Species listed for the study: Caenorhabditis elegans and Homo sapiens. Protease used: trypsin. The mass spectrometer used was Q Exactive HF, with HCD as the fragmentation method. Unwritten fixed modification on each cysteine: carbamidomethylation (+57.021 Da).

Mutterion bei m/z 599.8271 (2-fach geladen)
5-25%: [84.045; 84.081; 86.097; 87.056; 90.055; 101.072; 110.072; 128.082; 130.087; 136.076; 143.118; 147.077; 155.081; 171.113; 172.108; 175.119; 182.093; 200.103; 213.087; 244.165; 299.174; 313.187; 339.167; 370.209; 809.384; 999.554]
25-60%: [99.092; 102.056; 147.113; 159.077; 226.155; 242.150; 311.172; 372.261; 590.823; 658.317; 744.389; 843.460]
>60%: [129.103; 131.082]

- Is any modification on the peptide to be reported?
  No, nothing to report.

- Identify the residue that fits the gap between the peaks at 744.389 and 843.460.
  The distance between the peaks is 99.071, which fits the residue mass of valine (V), 99.068.

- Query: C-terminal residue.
  Lysine, i.e. K.

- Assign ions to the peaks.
  147.113 -> y1 +K | 372.261 -> y3 +PK | 744.389 -> y6 +NEE | 843.460 -> y7 +V | 999.554 -> y9 +GV | 200.103 -> b2 +QA | 129.103 -> y1-H2O | 130.087 -> y1-NH3 | 182.093 -> b2-H2O | 339.167 -> b4-NH3 | 809.384 -> b8-H2O | 101.072 -> a1 | 172.108 -> a2 | 590.823 -> p-H2O 2+ | 313.187 -> VVN internal | 370.209 -> GVVN internal | 84.045 -> immonium E-H2O | 84.081 -> immonium K-NH3 | 87.056 -> immonium N | 102.056 -> immonium E

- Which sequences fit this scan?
  QAGVVNEEPKK [0.99]

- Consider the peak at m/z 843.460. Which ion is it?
  m/z 843.460 is assigned as y7, that is, the last 7 residues (VNEEPKK), charge 1+.

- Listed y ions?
  y1, y3, y6, y7 and y9.